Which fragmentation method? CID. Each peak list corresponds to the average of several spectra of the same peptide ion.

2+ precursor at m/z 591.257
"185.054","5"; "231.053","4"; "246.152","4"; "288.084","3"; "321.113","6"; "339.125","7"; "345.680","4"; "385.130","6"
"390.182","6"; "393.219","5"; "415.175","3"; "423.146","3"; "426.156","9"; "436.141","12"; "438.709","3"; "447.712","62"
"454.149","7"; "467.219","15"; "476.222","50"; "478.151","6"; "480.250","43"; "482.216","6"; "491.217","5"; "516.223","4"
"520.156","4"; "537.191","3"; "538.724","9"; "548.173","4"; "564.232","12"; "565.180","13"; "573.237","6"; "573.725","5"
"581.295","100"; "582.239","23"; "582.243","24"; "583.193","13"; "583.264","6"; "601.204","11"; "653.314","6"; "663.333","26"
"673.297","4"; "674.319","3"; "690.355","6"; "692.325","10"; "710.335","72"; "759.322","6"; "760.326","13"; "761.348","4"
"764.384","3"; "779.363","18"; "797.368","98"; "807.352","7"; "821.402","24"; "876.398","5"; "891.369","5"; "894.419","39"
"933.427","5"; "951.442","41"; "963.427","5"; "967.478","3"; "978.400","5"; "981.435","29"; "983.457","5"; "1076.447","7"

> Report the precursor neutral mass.
(m/z − 1.00728) × 2 = 1180.499 Da.

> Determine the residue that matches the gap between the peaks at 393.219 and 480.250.
Between the peaks lies a gap of 87.031, matching serine (S), for which the residue mass is 87.032.

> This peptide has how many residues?
Its length is 11 residues.

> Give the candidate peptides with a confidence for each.
* DDGPSETSFAR - 0.99

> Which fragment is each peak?
246.152	y2
385.130	b4
390.182	y7-H2O 2+
393.219	y3
415.175	internal PSET
438.709	y8-H2O 2+
447.712	y8 2+
454.149	b5-H2O
467.219	y9-H2O 2+
476.222	y9 2+
480.250	y4
581.295	y5
582.243	p-H2O 2+
583.193	b6-H2O
601.204	b6
692.325	y6-H2O
710.335	y6
779.363	y7-H2O
797.368	y7
876.398	y8-H2O
894.419	y8
933.427	y9-H2O
951.442	y9

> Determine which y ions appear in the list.
y2, y3, y4, y5, y6, y7, y8 and y9.